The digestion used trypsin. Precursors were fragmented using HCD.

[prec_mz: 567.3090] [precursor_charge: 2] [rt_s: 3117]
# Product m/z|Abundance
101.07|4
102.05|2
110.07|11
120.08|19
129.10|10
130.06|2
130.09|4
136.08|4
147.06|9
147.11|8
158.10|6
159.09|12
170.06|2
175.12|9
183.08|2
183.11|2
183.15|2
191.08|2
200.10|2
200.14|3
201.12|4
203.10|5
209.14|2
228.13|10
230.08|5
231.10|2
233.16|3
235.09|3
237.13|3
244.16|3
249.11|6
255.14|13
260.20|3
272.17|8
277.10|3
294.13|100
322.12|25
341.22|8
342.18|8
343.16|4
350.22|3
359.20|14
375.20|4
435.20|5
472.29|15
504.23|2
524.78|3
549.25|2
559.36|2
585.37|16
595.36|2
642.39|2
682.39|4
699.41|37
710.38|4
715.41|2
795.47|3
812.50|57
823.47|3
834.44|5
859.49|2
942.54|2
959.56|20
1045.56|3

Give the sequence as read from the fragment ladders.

The precursor at m/z 567.3090 with charge 2+ has a neutral mass of 1132.603 Da.

y ladder as read from the C-terminus, with water plus a proton (19.018) as the base:
y1 175.12: +156.10 = R
y2 272.17: +97.05 = P
y3 359.20: +87.03 = S
y4 472.29: +113.09 = L/I
y5 585.37: +113.08 = L/I
y6 699.41: +114.04 = N
y7 812.50: +113.09 = L/I
y8 959.56: +147.06 = F
MH+ - last y ion: 174.05 = a mass that would fit S + S

b series from the N-terminal end, starting value H+ (1.007):
b? 322.12: +321.11 = unidentified residues
b? 435.20: +113.08 = L/I
b? 549.25: +114.05 = N

So far the sequence reads [174.05]FLNLLSPR, with masses in place of the unread parts. L is written for L/I.

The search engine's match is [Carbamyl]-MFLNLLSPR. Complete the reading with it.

Gap 174.05 -> [Carbamyl]-M (174.046)
Its calculated mass is 1132.606 Da, and the precursor gives 1132.603.

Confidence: secure, 99%
Identified fragments: 175.12 y1, 272.17 y2, 359.20 y3, 472.29 y4, 585.37 y5, 699.41 y6, 812.50 y7, 959.56 y8, 322.12 b2, 435.20 b3, 549.25 b4, 255.14 y2-NH3, 342.18 y3-NH3, 228.13 y4-NH3²⁺, 682.39 y6-NH3, 795.47 y7-NH3, 942.54 y8-NH3, 147.06 a1, 294.13 a2, 183.11 int. LS-H2O, 201.12 int. LS, 341.22 int. LNL, 375.20 int. FLN, 120.08 Imm-F